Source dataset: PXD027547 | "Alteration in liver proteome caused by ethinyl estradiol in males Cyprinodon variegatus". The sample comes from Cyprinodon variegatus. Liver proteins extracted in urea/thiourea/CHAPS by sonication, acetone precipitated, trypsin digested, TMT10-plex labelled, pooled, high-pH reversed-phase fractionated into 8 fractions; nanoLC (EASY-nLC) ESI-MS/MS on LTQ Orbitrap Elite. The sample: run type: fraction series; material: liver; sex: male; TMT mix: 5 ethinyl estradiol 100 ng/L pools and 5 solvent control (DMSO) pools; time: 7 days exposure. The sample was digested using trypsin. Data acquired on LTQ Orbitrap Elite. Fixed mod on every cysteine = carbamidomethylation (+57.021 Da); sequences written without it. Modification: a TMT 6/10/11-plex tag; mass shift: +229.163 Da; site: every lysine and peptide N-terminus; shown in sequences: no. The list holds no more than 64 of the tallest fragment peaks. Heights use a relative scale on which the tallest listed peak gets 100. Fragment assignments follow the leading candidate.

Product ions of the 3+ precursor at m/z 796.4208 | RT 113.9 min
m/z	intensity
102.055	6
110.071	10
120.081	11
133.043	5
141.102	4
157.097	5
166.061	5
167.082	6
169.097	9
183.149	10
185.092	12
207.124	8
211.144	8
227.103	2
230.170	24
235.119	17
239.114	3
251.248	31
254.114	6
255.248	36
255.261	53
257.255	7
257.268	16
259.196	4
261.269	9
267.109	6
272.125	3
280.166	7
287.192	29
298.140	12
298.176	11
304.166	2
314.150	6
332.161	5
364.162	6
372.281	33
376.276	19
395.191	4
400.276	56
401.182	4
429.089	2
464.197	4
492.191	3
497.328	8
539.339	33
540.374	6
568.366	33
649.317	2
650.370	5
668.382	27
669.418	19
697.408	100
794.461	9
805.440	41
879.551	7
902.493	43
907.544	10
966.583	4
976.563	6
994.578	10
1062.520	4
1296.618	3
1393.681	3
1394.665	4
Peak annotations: y1 +K = 376.28, y2 +Y = 539.34, y3 +E = 668.38, y4 +H = 805.44, y5 +P = 902.49, y6 +C = 1062.52, y8 +SF = 1296.62, y9 +P = 1393.68, b1 +G = 287.19, b2 +I = 400.28, b3 +P = 497.33, b4 +A = 568.37, b5 +E = 697.41, b6 +P = 794.46, b7 +L = 907.54, b8 +S = 994.58, y3-H2O = 650.37, b8-H2O = 976.56, a1 = 259.20, a2 = 372.28, a4 = 540.37, a7 = 879.55, a8 = 966.58, internal PA-CO = 141.10, internal SP-CO = 157.10, internal SP-H2O = 167.08, internal PA = 169.10, internal IP-CO = 183.15, internal SP = 185.09, internal PH-CO = 207.12, internal IP = 211.14, internal EP = 227.10, internal PH = 235.12, internal HE-CO = 239.11, internal SPS-H2O = 254.11, internal HE = 267.11, internal SPS = 272.13, internal PLS-H2O = 280.17, internal PAE = 298.14, internal PLS = 298.18, internal PSF-H2O = 314.15, internal PSF = 332.16, internal PHE = 364.16, internal PAEP = 395.19, internal PSFC = 492.19, immonium E = 102.06, immonium H = 110.07, immonium F = 120.08, immonium C(cam) = 133.04, cleaved tag = 230.17
Peptide: GIPAEPLSPSFCPHEYK (very high, 99%)
Chemical formula: C104[13C]8H169N23[15N]2O30S; Calculated monoisotopic mass: 2386.2397 Da; Explained intensity: 78%; Bond coverage: 15 of 16; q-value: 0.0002; Precursor neutral mass: 2386.241 Da